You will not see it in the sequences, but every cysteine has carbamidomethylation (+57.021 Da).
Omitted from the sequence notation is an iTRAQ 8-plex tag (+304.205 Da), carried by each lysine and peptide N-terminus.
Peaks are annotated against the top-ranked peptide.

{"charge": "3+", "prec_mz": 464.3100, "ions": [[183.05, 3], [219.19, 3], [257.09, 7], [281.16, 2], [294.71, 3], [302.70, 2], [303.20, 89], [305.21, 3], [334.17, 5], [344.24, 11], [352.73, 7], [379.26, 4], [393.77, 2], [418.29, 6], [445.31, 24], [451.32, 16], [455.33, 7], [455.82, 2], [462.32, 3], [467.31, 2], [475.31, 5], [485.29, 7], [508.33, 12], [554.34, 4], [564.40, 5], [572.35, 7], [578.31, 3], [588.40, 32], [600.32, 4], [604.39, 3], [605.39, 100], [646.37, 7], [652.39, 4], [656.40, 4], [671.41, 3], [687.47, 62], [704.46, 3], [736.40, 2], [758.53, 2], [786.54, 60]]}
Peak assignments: 605.39 (y3), 303.20 (y3 2+), 687.47 (b4), 786.54 (b5), 588.40 (b3), 451.32 (y1), 508.33 (y2), 352.73 (y4 2+), 418.29 (b1), 475.31 (b2), 704.46 (y4), 305.21 (tag ion)
Likeliest peptide: LGLVVPGK
Confidence in the match: confident, 99%
Share of listed intensity explained: 75%
Backbone bonds with an ion: 7 of 7
Source protein: Uncharacterized protein (PTTT1_LOCUS42675, A0A8J9X6Z0)
Organism: Phaeodactylum tricornutum

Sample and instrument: The sample was taken from Phaeodactylum tricornutum. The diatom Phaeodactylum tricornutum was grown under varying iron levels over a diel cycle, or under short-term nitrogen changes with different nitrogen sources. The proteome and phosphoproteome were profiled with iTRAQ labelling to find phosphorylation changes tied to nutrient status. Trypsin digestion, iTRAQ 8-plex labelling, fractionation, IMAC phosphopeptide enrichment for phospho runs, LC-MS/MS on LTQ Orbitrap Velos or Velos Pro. The proteins had been digested by trypsin. Tandem mass spectra were obtained on LTQ Orbitrap Velos.